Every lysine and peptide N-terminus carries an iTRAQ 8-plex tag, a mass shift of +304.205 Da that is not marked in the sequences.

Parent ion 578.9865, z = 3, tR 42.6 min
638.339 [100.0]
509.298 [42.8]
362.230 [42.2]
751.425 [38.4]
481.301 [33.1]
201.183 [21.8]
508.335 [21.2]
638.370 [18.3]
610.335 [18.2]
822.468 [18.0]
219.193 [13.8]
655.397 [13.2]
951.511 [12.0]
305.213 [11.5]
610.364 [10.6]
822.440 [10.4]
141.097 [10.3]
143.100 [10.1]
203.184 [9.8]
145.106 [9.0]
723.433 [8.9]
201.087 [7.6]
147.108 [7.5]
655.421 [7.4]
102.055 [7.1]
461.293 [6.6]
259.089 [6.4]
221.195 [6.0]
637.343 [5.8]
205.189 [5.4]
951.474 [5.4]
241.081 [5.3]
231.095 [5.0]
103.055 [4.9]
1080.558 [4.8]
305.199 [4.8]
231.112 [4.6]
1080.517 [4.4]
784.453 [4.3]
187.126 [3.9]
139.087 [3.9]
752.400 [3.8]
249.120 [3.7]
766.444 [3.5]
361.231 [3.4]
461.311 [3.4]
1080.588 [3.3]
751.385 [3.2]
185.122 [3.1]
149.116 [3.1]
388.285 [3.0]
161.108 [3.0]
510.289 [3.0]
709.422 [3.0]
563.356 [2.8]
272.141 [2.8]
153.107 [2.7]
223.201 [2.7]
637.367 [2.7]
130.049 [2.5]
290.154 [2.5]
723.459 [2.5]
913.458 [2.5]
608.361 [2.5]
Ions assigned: 508.335 (y2+ +KG) | 655.397 (y3+ +F) | 784.453 (y4+ +E) | 913.458 (y5+ +E) | 362.230 (b1+ +G) | 509.298 (b2+ +F) | 638.339 (b3+ +E) | 751.425 (b4+ +L) | 822.468 (b5+ +A) | 951.511 (b6+ +E) | 1080.558 (b7+ +E) | 638.370 (y3-NH3+) | 766.444 (y4-H2O+) | 1080.588 (y7-NH3+) | 481.301 (a2+) | 610.364 (a3+) | 723.433 (a4+) | 201.087 (AE internal) | 231.095 (EE-CO internal) | 241.081 (EE-H2O internal) | 259.089 (EE internal) | 709.422 (EFK internal) | 102.055 (Imm-E) | 305.213 (cleaved tag)
Best match: GFELAEEFKG, 99%
Monoisotopic mass: 1733.9450 Da | Share of listed intensity explained: 65% | Neutral mass: 1733.938 Da | Order not shown by the fragments: K9-G10

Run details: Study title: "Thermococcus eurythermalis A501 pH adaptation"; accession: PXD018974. Material from Thermococcus eurythermalis was analysed. The proteome of the piezophilic hyperthermophilic archaeon Thermococcus eurythermalis A501 was profiled to study cross-stress adaptation. This dataset covers pH adaptation: cells grown at low pH (pH 4) or high pH (pH 9), compared with optimal conditions (85°C, pH 7, 2.3% NaCl), with four replicate cultures per condition quantified by 8-plex iTRAQ. Cells lysed in urea/thiourea/CHAPS buffer, reduced, alkylated and acetone-precipitated; trypsin digest; 8-plex iTRAQ labelling; SCX fractionation into 20 fractions; nano-LC C18 reversed-phase, TripleTOF 5600, IDA positive mode. Proteolysis was carried out with trypsin. The instrument in this experiment was TripleTOF 5600.